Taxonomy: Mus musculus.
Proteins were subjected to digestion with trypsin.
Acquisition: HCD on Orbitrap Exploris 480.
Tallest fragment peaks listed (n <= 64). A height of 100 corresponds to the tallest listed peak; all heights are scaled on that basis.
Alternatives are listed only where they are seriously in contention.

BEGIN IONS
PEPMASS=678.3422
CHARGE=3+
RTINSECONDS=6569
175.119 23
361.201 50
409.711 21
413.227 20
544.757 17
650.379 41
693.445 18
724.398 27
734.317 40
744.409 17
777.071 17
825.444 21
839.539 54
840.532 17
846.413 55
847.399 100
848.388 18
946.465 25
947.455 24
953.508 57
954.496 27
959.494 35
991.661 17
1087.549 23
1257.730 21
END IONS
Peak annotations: 175.119: y1, 361.201: y2, 734.317: y5, 847.399: y6, 946.465: y7, 846.413: b7, 959.494: b8, 1087.549: b9
Peptide candidates:
  LDRNSPYIQVLEEDWR, probability 0.90
Formula: C90H137N25O29; Monoisotopic mass: 2032.0014 Da; Share of listed intensity explained: 45%; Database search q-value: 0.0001; Protein: Caspase recruitment domain-containing protein 9 (Card9, A2AIV8); Protein's organism: Mus musculus; Order not fixed by the main ion series: L1-Y7, E12-D14